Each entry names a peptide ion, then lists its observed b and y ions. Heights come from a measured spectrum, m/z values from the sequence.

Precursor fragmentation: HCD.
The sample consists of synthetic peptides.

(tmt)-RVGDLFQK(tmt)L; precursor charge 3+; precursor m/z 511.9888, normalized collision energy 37
132.102 5 y1
329.198 100 b4++
385.740 10 b5++
459.274 11 b6++
489.360 34 y2
523.303 10 b7++
617.418 22 y3
657.388 11 b4
764.487 13 y4
770.472 5 b5
877.571 19 y5
917.541 5 b6
1045.599 4 b7

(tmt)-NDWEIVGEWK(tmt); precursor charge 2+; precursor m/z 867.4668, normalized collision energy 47
344.213 30 b1
376.276 24 y1
459.240 100 b2
562.355 11 y2
645.319 17 b3
691.398 2 y3
748.419 5 y4
774.362 31 b4
847.488 2 y5
887.446 4 b5

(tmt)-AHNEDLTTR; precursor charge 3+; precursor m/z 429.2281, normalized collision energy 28
175.119 24 y1
219.637 37 b2++
276.167 19 y2
276.658 85 b3++
301.207 13 b1
341.180 85 b4++
377.214 57 y3
398.693 100 b5++
438.266 70 b2
490.298 50 y4
552.309 8 b3
605.325 75 y5
734.368 36 y6
796.379 9 b5
848.411 9 y7

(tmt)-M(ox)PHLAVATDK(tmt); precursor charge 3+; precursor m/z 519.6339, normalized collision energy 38
306.162 100 b3++
362.704 64 b4++
376.276 48 y1
377.206 9 b1
398.223 71 b5++
447.757 9 b6++
474.258 2 b2
483.276 2 b7++
491.303 22 y2
592.350 39 y3
611.317 28 b3
663.387 49 y4
724.401 1 b4
762.456 21 y5
795.438 2 b5
833.493 16 y6
946.577 2 y7

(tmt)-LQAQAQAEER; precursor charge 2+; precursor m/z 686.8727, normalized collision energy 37
175.119 83 y1
304.162 100 y2
343.254 66 b1
433.204 5 y3
471.313 53 b2
504.241 11 y4
542.350 31 b3
632.300 8 y5
670.409 54 b4
703.337 18 y6
741.446 38 b5
831.396 15 y7
869.504 32 b6
902.433 34 y8
940.541 21 b7
1030.491 49 y9
1069.584 31 b8
1198.627 17 b9

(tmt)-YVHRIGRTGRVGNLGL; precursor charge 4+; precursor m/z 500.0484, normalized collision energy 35
132.102 100 y1
189.123 65 y2
302.207 5 y3
371.228 20 b7+++
393.234 40 b1
456.944 10 y13+++
475.951 10 b10+++
492.302 35 b2
502.631 5 y14+++
527.981 10 b12+++
550.320 15 y11++
565.995 55 b13+++
603.690 20 b14+++
606.862 25 y12++
622.697 45 b15+++
629.361 20 b3

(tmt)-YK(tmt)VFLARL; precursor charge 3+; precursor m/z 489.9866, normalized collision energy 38
132.102 13 y1
288.203 5 y2
359.240 6 y3
375.749 23 b2++
393.234 15 b1
425.284 57 b3++
472.324 11 y4
498.818 100 b4++
538.363 18 y7++
555.360 83 b5++
590.878 49 b6++
619.393 15 y5
718.461 10 y6

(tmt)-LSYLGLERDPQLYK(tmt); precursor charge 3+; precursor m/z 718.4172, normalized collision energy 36
343.254 24 b1
376.276 31 y1
430.286 12 b2
439.271 5 y5++
539.339 35 y2
574.835 21 y7++
581.345 13 b8++
593.350 15 b3
638.859 100 b9++
639.356 49 y8++
652.423 24 y3
695.898 3 y9++
706.434 18 b4
724.409 15 y10++
751.414 11 b11++
763.455 34 b5
780.482 7 y4
780.951 8 y11++
807.956 5 b12++
862.483 10 y12++
876.539 18 b6
877.534 90 y5
889.488 7 b13++
905.999 37 y13++
992.561 10 y6
1005.582 13 b7
1276.710 9 b9
1277.705 8 y8
1447.811 3 y10

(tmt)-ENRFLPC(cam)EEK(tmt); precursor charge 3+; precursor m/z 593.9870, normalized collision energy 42
315.182 100 b3++
359.213 45 b1
376.276 70 y1
388.716 29 b4++
397.699 7 y4++
445.258 26 b5++
446.226 30 y5++
473.256 21 b2
493.785 9 b6++
505.318 58 y2
573.800 13 b7++
629.357 13 b3
634.361 49 y3
638.321 19 b8++
654.353 2 y8++
702.843 17 b9++
711.374 29 y9++
776.425 18 b4
794.392 53 y4
889.509 13 b5
891.444 92 y5
1004.528 7 y6
1151.597 4 y7
1275.635 3 b8
1404.678 2 b9